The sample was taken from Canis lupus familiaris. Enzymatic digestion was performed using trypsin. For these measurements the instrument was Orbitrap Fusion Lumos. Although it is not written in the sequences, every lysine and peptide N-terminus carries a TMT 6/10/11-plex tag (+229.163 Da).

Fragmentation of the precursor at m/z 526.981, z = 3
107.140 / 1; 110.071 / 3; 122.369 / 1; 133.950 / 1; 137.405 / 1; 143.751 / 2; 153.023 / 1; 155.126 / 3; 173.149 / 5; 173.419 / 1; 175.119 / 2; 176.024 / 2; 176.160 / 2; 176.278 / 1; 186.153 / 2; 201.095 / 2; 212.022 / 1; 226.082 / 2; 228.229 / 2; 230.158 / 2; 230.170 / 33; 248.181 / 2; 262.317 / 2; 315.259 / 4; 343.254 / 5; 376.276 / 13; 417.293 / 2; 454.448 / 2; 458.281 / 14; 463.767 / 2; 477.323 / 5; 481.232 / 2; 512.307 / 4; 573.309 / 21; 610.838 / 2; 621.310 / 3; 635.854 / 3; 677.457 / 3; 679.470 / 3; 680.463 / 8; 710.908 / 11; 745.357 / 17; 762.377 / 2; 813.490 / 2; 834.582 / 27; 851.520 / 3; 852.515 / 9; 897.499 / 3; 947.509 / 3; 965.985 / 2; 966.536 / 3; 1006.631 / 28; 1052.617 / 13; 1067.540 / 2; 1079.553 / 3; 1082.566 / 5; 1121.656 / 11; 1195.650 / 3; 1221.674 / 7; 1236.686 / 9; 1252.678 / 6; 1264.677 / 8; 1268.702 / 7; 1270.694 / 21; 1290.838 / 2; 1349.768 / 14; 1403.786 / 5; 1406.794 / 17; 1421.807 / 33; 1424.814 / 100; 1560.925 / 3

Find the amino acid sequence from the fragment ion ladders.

With m/z 526.981 and charge 3+, the precursor has a neutral mass of 1577.921 Da.

y series from the C-terminal end, starting value H2O + H+ (19.018):
y1 376.276: +357.258 = K(+229.16)
y2 477.323: +101.047 = T
y3 834.582: +357.259 = K(+229.16)
y5 1006.631: +172.049 = a gap, perhaps D + G
y6 1121.656: +115.025 = D
y7 1236.686: +115.030 = D
How far from the last y ion to MH+? 342.24 = L/I with the terminal +229.16

The b ladder begins at 1.007 (a proton) and is read from the N-terminus:
b1 343.254: +342.247 = L/I with the terminal +229.16
b2 458.281: +115.027 = D
b3 573.309: +115.028 = D
b5 745.357: +172.048 = a gap, perhaps D + G
Between the last b ion and the whole peptide (MH+ - H2O): 815.56 = residues left unassigned

Result: LDD<172.048>KTK, incomplete where a mass is shown. Each L may be isoleucine.

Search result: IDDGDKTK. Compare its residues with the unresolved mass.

172.048 Da is GD, whose residues add up to 172.048.
Calculated mass 1577.923 Da; observed 1577.921 Da.

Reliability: 99%
Fragment annotation: 230.170 (tag ion), 1006.631 (y5), 834.582 (y3), 573.309 (b3), 745.357 (b5), 458.281 (b2), 376.276 (y1), 1121.656 (y6), 1236.686 (y7), 477.323 (y2), 343.254 (b1), 315.259 (a1), 230.158 (y2-H2O²⁺)